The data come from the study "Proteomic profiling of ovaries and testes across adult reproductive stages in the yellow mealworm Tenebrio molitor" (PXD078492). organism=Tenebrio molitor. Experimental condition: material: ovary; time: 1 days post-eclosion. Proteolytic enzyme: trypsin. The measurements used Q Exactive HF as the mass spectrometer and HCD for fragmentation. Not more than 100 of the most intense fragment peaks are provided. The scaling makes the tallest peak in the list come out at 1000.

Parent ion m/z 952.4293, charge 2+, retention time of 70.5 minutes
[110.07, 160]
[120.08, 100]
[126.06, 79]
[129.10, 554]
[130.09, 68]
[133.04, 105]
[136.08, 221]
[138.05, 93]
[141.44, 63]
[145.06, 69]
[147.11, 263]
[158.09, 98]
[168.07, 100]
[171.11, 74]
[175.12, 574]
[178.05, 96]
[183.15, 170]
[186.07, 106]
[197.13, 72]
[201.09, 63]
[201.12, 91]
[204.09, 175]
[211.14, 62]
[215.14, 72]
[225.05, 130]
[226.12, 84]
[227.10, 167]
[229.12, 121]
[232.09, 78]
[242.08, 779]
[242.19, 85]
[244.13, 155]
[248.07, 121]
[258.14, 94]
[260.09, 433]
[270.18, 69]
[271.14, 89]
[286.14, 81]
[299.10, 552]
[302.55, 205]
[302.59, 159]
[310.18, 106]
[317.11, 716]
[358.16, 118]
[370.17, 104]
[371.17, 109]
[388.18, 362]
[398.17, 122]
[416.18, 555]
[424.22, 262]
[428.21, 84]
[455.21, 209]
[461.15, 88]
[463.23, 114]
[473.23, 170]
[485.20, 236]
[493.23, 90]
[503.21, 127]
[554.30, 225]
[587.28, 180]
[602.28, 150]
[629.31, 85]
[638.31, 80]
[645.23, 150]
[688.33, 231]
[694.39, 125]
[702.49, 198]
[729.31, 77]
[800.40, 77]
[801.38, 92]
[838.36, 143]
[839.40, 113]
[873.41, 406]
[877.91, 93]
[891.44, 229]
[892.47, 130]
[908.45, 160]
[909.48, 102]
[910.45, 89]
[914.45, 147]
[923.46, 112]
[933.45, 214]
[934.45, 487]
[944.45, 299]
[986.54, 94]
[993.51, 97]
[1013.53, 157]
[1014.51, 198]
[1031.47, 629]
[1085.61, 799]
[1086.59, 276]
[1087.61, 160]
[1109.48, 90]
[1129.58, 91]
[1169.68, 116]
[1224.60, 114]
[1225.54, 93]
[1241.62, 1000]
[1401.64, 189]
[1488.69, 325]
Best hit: (+57.02)-DSGVSC(+57.02)PISAGQTYNYK
Conf.: weak, 60%
Other contenders: D(+57.02)SGVSC(+57.02)PISAGQTYNYK (very weak, 10%)
Identified fragments (first sequence): y1 147.11, y2 310.18, y3 424.22, y4 587.28, y5 688.33, y7 873.41, y8 944.45, y9 1031.47, y11 1241.62, y12 1401.64, y13 1488.69, b2 260.09, b3 317.11, b4 416.18, b5 503.21, y1-H2O 129.10, y1-NH3 130.09, y11-NH3 1224.60, b2-H2O 242.08, b3-H2O 299.10, b4-H2O 398.17, b5-H2O 485.20, b6-H2O 645.23, a1 145.06, a2 232.09, a4 388.18, PI-CO internal 183.15, IS internal 201.12, PI internal 211.14, SGV-H2O internal 226.12, SGV internal 244.13, SC(+57.02) internal 248.07, C(+57.02)PI internal 371.17, PISAGQ internal 554.30, Imm-C(cam) 133.04, Imm-Y 136.08